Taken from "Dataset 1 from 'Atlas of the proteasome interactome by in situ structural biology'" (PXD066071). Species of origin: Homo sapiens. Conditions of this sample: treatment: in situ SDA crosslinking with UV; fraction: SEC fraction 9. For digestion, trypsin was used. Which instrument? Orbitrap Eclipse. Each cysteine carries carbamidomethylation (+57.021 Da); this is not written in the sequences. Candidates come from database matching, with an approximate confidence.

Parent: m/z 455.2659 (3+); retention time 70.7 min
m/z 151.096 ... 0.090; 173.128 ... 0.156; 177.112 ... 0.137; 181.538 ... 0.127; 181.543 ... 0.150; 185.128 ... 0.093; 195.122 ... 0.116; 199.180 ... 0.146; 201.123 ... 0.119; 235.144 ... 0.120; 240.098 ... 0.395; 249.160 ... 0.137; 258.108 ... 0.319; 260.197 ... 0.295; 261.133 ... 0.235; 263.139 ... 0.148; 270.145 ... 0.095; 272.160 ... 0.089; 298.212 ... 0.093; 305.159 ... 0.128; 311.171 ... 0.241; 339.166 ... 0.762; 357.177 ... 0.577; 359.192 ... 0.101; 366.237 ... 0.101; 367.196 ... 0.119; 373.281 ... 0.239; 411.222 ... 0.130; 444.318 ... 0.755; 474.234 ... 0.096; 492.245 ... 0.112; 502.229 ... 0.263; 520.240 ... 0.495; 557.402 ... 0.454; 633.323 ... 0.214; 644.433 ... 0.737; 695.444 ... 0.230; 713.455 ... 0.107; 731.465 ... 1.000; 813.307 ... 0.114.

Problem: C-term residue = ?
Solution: Lysine [K].

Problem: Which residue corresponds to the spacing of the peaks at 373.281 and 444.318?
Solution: A gap of 71.037 fits alanine (A), residue mass 71.037.

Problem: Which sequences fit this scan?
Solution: {"EQVYISSLALLK": "very high, 99%"}

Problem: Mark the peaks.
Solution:
y2+: 260.197
y3+: 373.281
y4+: 444.318
y5+: 557.402
y6+: 644.433
y7+: 731.465
y7++: 366.237
b2+: 258.108
b3+: 357.177
b4+: 520.240
b5+: 633.323
y7-H2O+: 713.455
b2-H2O+: 240.098
b3-H2O+: 339.166
b4-H2O+: 502.229
a4+: 492.245
int. IS-CO: 173.128
int. LA: 185.128
int. IS: 201.123
int. VY-CO: 235.144
int. VY: 263.139
int. SLA: 272.160
int. LAL: 298.212
int. SSLA: 359.192

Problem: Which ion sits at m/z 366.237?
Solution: The ion observed at m/z 366.237 is y7++. It represents the last 7 residues (SSLALLK), charge 2+.

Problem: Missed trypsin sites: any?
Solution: None were missed.

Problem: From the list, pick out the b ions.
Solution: b2, b3, b4 and b5.

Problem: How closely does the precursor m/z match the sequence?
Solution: Compared with the calculated m/z (455.2659), the error amounts to 0.0 ppm.